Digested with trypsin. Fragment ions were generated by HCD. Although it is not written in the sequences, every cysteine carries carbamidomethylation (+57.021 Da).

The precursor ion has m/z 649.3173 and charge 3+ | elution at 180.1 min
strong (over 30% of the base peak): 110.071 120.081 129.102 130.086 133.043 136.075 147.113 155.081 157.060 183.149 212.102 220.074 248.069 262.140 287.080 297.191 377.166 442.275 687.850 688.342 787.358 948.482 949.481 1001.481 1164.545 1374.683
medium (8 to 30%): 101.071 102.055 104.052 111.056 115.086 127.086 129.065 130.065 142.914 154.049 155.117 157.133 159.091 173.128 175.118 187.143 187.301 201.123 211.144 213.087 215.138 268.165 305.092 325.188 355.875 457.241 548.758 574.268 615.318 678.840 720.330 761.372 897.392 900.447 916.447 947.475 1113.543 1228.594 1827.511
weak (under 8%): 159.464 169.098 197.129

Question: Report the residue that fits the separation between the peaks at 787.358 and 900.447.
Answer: Observed 113.089, residue mass 113.084, matched to leucine or isoleucine (L/I).

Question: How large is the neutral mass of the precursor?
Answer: 1944.930 Da, the result of (m/z minus 1.00728) times 3.

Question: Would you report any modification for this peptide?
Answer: Yep: deamidation on N16.

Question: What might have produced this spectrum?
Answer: CSGPGLPLYTLHSSVN[+0.9840]DK - near certain, 99%

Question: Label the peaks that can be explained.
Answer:
mz,ion
147.11,y1
262.14,y2
377.17,y3
787.36,y7
900.45,y8
1001.48,y9
1164.55,y10
1374.68,y12
687.85,y12++
248.07,b2
305.09,b3
129.10,y1-H2O
130.09,y1-NH3
574.27,y10-NH3++
678.84,y12-H2O++
287.08,b3-H2O
133.04,a1
220.07,a2
127.09,int. GP-CO
155.08,int. GP
183.15,int. LP-CO
187.14,int. TL-CO
197.13,int. TL-H2O
211.14,int. LP
212.10,int. GPG
215.14,int. TL
268.17,int. PGL
325.19,int. GPGL
110.07,imm H
136.08,imm Y

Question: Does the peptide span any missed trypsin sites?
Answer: Missed cleavages: none.

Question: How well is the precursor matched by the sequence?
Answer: Theory gives m/z 649.3157; the error is then +2.5 ppm.

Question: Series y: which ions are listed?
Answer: y1, y2, y3, y7, y8, y9, y10 and y12.